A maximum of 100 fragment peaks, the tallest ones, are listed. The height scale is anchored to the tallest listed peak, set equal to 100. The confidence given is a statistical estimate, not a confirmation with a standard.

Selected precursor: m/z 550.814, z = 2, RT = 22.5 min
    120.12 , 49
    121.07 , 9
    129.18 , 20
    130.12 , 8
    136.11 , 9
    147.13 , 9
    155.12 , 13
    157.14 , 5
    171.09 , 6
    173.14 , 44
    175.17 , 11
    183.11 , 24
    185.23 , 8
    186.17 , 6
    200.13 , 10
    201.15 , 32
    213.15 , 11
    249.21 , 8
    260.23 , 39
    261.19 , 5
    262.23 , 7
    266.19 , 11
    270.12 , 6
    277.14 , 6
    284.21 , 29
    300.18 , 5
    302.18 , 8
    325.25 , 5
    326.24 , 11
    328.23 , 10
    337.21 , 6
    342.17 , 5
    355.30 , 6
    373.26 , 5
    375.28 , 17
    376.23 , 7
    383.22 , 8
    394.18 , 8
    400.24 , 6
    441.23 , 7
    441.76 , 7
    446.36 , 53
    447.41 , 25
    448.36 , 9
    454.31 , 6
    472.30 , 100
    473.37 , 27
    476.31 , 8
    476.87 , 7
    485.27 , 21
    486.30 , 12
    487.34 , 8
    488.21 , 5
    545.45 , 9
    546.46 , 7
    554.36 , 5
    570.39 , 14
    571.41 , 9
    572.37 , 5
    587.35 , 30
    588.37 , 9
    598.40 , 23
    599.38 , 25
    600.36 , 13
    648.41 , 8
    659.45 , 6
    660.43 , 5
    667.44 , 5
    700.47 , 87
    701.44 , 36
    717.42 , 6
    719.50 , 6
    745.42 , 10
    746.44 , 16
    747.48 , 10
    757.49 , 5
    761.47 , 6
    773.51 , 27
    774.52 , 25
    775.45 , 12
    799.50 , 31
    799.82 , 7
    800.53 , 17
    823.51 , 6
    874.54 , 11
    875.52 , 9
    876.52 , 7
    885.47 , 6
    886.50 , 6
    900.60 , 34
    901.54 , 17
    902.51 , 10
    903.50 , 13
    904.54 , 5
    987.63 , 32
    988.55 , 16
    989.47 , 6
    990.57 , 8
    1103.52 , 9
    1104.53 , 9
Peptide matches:
- LSTVIDPDLK (prob. 99%)
Molecular formula: C49H85N11O17; Calculated mass: 1099.6125 Da; Share of listed intensity explained: 46%; Bond coverage: 9 of 9; Protein match: Iron-sulfur cluster carrier protein (Nmar_1234, A9A1F1); Taxon: Nitrosopumilus maritimus; Measured neutral mass: 1099.613 Da
Labelled peaks: 129.18 = y1-H2O, 147.13 = y1, 173.14 = a2, 183.11 = b2-H2O, 201.15 = b2, 260.23 = y2, 284.21 = b3-H2O, 302.18 = b3, 373.26 = a4, 375.28 = y3, 383.22 = b4-H2O, 400.24 = y7^2+, 454.31 = y4-H2O, 472.30 = y4, 473.37 = y4 iso1, 587.35 = y5, 588.37 = y5 iso1, 700.47 = y6, 701.44 = y6 iso1, 799.50 = y7, 823.51 = b8-H2O, 900.60 = y8, 901.54 = y8 iso1, 987.63 = y9, 988.55 = y9 iso1

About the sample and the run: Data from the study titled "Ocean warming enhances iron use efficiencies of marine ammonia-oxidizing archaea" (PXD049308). Organism: Nitrosopumilus maritimus SCM1. Sample details: strain: SCM1; material: whole cells; medium: trace metal clean medium with 1 mM ammonia. enzyme=trypsin. Analysis was carried out on Orbitrap Fusion. Fragments were measured at unit resolution, so match them within 0.5 m/z.